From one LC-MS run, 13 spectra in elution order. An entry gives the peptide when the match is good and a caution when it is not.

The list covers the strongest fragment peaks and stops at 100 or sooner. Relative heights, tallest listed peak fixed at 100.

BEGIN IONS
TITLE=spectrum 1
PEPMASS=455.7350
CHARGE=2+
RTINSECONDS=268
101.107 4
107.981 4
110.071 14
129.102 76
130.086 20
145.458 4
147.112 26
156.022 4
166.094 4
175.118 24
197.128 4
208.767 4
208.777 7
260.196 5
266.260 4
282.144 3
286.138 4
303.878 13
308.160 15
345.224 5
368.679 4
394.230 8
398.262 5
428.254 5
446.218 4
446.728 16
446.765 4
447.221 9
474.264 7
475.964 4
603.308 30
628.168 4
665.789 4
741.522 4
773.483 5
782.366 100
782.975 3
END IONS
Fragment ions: no assignments
Rank 1: no confident match
Observed mass: 909.455 Da

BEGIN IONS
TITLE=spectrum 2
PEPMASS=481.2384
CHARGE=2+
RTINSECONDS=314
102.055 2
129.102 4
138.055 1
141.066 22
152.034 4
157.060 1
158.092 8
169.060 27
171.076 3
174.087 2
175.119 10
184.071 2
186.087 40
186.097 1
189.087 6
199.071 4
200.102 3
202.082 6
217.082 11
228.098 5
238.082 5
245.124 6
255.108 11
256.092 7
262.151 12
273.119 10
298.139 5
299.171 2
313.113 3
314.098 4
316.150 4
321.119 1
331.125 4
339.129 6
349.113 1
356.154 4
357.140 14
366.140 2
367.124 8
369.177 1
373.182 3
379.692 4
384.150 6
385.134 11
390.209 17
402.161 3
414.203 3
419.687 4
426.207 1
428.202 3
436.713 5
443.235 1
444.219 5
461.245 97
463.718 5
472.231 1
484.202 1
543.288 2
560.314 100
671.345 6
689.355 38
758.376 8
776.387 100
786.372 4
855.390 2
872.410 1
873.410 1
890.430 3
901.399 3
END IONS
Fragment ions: y(1) = 175.119; y(6) = 689.355; y(7) = 776.387; y(8) = 890.430; b(2) = 186.087; b(3) = 273.119; y(6)-18 = 671.345; y(7)-18 = 758.376; y(7)-18(2+) = 379.692; y(8)-17 = 873.410; y(8)-18(2+) = 436.713; b(2)-17 = 169.060; b(3)-18 = 255.108; b(3)-17 = 256.092; b(4)-17 = 313.113; a(2) = 158.092; a(3) = 245.124; precursor-18(2+) = 472.231; internal-NS-28 = 174.087; internal-NS-18 = 184.071; internal-DT-28 = 189.087; internal-DT-18 = 199.071; internal-NS = 202.082; internal-DT = 217.082; internal-GDTQ = 402.161
Rank 1: ANSGDTQIR
How sure: more likely than not
Close rivals: none
Observed mass: 960.462 Da

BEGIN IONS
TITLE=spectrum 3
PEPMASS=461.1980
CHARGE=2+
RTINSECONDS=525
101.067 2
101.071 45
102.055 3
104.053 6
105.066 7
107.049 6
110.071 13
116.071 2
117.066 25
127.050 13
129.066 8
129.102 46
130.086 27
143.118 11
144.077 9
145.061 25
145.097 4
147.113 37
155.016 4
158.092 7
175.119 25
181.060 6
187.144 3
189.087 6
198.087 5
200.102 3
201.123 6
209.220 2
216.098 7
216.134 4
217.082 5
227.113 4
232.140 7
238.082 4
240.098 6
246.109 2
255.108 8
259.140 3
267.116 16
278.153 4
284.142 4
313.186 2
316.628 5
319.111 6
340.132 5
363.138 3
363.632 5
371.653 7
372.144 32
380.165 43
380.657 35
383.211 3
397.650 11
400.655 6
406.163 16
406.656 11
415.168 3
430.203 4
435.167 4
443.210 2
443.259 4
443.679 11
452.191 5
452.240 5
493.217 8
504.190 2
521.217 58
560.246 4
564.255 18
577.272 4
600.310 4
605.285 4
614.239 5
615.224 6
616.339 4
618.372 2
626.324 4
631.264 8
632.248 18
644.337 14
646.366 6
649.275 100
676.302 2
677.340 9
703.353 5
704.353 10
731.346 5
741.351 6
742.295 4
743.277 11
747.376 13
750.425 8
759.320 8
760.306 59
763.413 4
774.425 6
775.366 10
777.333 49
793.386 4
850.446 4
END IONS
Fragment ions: y(1) = 175.119; y(5) = 649.275; b(2) = 129.066; b(3) = 216.098; b(6) = 504.190; b(7) = 632.248; y(1)-17 = 158.092; y(5)-18 = 631.264; y(5)-17(2+) = 316.628; b(3)-18 = 198.087; b(4)-18 = 255.108; b(7)-18 = 614.239; b(7)-17 = 615.224; a(2) = 101.071; precursor-18(2+) = 452.191
Rank 1: AGSGAC[+57.0215]QDR
How sure: about even
Close rivals: none
Observed mass: 920.381 Da

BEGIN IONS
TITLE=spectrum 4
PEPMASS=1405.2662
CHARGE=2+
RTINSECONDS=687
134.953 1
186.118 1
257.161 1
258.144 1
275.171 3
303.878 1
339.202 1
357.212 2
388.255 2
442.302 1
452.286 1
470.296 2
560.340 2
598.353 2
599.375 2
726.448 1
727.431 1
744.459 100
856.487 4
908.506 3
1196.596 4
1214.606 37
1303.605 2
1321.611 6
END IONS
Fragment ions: no assignments
Rank 1: no reliable match
Observed mass: 2808.518 Da

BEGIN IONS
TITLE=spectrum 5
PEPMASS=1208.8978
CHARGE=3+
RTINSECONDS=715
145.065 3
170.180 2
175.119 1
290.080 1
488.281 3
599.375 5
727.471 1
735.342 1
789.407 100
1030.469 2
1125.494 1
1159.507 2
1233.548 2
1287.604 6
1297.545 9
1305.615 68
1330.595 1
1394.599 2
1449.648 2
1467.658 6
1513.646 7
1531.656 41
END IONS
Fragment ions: no assignments
Rank 1: unidentified
Observed mass: 3623.672 Da

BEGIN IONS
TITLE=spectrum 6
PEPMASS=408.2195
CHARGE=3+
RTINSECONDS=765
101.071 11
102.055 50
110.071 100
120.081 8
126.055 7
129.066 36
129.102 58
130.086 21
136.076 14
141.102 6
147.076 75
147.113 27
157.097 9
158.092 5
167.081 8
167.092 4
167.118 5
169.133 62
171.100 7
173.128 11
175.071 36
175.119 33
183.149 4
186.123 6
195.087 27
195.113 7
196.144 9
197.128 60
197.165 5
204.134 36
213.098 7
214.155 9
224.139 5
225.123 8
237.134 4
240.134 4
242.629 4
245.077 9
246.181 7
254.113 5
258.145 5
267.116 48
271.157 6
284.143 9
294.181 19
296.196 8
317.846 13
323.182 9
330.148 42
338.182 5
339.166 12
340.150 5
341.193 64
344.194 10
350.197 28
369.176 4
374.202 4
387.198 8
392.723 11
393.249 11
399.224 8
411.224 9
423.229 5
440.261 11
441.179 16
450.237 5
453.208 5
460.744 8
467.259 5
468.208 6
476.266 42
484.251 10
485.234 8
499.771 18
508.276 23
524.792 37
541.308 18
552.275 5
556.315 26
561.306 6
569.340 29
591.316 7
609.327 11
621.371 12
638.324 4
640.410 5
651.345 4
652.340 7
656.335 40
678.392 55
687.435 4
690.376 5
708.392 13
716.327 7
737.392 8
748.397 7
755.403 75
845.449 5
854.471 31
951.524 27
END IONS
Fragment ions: no assignments
Rank 1: no peptide assigned
Observed mass: 1221.637 Da

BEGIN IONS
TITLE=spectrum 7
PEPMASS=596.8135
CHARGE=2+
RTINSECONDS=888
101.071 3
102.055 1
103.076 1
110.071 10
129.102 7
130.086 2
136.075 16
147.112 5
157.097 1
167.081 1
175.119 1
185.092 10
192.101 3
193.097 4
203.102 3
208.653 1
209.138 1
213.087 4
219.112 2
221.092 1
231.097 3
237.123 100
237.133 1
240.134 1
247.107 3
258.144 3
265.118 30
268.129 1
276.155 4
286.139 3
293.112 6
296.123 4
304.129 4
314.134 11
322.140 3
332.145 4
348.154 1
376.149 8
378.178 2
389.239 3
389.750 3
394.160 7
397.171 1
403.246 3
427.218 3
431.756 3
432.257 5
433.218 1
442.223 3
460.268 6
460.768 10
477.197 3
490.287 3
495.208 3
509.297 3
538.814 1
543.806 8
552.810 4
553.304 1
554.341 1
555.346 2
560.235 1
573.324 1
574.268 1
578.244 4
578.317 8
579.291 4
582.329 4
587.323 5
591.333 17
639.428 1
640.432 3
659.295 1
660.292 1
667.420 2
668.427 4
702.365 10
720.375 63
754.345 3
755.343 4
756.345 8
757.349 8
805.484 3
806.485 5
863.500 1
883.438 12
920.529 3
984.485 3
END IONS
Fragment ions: no assignments
Rank 1: unknown
Observed mass: 1191.612 Da

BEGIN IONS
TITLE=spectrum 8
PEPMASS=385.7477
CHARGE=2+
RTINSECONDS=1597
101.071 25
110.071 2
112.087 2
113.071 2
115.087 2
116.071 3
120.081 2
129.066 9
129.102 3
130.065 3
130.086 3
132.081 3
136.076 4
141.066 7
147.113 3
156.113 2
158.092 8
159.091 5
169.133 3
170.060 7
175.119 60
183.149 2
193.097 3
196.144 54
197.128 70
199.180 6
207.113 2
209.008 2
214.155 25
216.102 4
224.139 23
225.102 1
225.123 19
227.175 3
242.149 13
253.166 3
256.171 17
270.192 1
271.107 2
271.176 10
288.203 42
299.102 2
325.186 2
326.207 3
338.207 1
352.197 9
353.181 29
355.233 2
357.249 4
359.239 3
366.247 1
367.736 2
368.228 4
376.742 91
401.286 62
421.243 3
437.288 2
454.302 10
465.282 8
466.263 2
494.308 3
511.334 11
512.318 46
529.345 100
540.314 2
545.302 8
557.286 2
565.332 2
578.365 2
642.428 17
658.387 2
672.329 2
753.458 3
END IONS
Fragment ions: y(1) = 175.119; y(2) = 288.203; y(3) = 401.286; y(4) = 529.345; b(3) = 242.149; y(1)-17 = 158.092; y(2)-18 = 270.192; y(2)-17 = 271.176; y(4)-18 = 511.334; y(4)-17 = 512.318; b(3)-18 = 224.139; b(4)-18 = 352.197; b(4)-17 = 353.181; b(5)-18 = 465.282; b(5)-17 = 466.263; b(6)-18 = 578.365; a(3) = 214.155; precursor-18(2+) = 376.742; internal-LL-28 = 199.180; internal-LL = 227.175; internal-QLL = 355.233; Imm-Q = 101.071; Imm-R-17 = 112.087
Rank 1: GLAQLLR
How sure: less likely
Close rivals: GALQLLR (less likely)
Observed mass: 769.481 Da

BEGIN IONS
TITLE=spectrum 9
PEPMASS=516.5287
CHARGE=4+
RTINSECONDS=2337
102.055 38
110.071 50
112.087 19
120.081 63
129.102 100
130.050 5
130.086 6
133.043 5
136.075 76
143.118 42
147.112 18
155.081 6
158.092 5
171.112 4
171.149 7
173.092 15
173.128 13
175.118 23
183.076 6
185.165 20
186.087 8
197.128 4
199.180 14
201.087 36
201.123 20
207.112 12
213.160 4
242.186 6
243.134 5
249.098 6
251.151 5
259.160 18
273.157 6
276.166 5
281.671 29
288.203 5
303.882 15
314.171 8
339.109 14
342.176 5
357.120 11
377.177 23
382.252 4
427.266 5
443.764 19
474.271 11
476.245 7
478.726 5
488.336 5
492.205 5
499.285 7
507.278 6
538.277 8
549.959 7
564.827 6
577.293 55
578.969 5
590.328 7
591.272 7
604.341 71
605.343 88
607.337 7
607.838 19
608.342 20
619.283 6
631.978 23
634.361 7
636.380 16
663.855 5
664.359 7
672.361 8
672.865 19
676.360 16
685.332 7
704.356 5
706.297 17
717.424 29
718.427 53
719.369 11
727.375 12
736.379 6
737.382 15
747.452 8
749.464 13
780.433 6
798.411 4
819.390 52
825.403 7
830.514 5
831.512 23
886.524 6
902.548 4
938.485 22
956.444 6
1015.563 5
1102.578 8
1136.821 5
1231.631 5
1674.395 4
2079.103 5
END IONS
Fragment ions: no assignments
Rank 1: not identified
Observed mass: 2062.086 Da

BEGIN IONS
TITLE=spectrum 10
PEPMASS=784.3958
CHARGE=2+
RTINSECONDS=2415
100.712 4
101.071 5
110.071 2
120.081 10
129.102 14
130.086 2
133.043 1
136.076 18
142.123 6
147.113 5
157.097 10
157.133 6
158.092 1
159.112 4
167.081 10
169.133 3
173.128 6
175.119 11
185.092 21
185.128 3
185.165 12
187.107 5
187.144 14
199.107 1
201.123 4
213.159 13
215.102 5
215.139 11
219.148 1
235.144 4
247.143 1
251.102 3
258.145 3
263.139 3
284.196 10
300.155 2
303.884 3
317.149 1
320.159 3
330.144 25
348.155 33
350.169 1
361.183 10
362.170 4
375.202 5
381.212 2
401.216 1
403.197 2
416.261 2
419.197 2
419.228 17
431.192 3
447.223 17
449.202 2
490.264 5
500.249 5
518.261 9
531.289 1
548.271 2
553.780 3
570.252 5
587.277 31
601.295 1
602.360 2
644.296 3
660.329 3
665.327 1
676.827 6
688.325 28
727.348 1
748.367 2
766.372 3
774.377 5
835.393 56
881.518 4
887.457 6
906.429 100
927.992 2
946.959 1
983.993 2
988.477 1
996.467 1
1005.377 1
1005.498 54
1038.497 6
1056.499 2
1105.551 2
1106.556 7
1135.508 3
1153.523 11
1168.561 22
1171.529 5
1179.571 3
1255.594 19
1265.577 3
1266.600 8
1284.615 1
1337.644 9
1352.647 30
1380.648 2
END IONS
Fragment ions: no assignments
Rank 1: unassigned
Observed mass: 1566.777 Da

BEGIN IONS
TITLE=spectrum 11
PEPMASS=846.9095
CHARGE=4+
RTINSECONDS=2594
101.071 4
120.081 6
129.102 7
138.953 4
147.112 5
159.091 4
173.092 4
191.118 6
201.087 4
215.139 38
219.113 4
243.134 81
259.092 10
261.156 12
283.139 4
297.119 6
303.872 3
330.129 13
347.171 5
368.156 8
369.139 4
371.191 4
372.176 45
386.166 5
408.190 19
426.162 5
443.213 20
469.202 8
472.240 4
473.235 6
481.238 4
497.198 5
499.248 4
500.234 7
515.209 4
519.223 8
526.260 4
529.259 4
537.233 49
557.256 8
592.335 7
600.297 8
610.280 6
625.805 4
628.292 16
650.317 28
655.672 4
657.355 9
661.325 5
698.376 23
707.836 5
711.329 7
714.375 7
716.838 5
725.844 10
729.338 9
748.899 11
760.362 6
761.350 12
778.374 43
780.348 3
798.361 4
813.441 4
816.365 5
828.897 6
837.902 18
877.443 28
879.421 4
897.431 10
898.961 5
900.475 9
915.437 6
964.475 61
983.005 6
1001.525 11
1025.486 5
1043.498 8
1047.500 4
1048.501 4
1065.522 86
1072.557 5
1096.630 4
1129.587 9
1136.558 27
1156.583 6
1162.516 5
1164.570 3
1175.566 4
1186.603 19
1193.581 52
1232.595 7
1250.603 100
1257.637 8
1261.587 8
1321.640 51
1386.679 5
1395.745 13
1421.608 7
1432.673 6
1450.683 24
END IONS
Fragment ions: no assignments
Rank 1: unidentified
Observed mass: 3383.609 Da
A peptide near this m/z would explain some peaks: LEEAGGATSVQIEM[+15.9949]NK, charge 2, m/z 846.91; its peaks: y(1) = 147.112; b(2) = 243.134; y(2) = 261.156; b(3) = 372.176; y(3) = 408.190; b(4) = 443.213; b(5) = 500.234; y(4) = 537.233; b(6) = 557.256; b(7) = 628.292; y(5) = 650.317; b(8) = 729.338; y(6) = 778.374; y(7) = 877.443; b(10) = 915.437; y(8) = 964.475; b(11) = 1043.498; y(9) = 1065.522; y(10) = 1136.558; b(12) = 1156.583; y(11) = 1193.581; y(12) = 1250.603; y(13) = 1321.640; y(14) = 1450.683

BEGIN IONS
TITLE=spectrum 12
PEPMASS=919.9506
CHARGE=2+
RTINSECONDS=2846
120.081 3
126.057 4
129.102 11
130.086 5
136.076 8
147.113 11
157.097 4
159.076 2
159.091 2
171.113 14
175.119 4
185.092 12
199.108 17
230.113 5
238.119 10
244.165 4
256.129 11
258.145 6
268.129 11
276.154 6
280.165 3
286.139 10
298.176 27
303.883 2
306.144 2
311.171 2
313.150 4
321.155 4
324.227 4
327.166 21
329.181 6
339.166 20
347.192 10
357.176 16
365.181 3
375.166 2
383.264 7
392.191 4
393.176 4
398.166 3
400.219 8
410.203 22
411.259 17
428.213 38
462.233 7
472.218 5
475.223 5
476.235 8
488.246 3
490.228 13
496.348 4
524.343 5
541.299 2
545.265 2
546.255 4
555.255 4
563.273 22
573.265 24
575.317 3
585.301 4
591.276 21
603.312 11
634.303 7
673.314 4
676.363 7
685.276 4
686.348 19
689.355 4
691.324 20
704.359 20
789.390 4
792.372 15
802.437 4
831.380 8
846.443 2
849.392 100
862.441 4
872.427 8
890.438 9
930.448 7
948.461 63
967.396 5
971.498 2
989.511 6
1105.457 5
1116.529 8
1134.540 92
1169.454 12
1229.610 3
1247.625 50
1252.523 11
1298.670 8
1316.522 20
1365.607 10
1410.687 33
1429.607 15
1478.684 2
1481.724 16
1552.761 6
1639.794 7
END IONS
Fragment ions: no assignments
Rank 1: no peptide assigned
Observed mass: 1837.887 Da
A peptide near this m/z would explain some peaks: SPLIIFSDC[+57.0215]DM[+15.9949]NNAVK, charge 2, m/z 920.43; its peaks: y(1) = 147.113; b(2) = 185.092; b(3) = 298.176; b(4) = 411.259; b(5) = 524.343; y(8) = 967.396; y(10) = 1169.454; y(11) = 1316.522; y(12) = 1429.607

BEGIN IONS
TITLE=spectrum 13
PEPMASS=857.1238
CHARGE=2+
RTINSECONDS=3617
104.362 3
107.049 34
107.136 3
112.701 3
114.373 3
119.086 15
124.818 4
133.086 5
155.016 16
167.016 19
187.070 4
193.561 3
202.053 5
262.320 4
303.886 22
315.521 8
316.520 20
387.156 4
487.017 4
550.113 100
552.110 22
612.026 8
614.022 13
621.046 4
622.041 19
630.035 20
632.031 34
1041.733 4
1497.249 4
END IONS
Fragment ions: no assignments
Rank 1: not identified
Observed mass: 1712.233 Da

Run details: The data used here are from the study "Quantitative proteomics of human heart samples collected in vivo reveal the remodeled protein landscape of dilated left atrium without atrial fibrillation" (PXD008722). Sample origin: Homo sapiens. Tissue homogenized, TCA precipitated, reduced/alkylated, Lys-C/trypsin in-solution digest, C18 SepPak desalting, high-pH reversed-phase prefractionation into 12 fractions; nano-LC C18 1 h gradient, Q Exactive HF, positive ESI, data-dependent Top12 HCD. Recorded for this sample: material: right atrium biopsy; clinical group: mitral valve regurgitation; fraction: 8. Digestion: trypsin. The spectra were recorded with HCD fragmentation.